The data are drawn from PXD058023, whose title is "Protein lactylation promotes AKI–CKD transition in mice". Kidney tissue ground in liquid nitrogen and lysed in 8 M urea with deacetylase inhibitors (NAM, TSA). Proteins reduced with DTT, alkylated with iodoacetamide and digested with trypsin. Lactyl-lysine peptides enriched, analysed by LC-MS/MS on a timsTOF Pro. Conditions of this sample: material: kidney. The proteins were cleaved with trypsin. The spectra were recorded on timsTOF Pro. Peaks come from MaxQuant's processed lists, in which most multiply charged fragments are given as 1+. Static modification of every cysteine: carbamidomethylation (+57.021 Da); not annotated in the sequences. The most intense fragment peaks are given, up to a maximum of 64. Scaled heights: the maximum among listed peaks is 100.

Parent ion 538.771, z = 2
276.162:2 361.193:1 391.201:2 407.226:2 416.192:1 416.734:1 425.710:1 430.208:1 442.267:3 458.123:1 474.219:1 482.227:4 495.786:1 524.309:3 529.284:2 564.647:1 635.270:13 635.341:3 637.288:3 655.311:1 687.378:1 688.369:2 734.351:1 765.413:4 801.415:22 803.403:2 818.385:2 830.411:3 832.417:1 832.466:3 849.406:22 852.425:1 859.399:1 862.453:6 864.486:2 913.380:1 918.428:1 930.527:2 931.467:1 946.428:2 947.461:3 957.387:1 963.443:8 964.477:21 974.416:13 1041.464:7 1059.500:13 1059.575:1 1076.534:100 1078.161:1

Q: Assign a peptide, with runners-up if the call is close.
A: {"INK(hib)NCWR": "probable"}

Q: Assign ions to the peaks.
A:
* 361.193 = y2
* 442.267 = b3
* 482.227 = y6++
* 635.270 = y4
* 849.406 = y5
* 946.428 = y6-NH3
* 963.443 = y6
* 1076.534 = precursor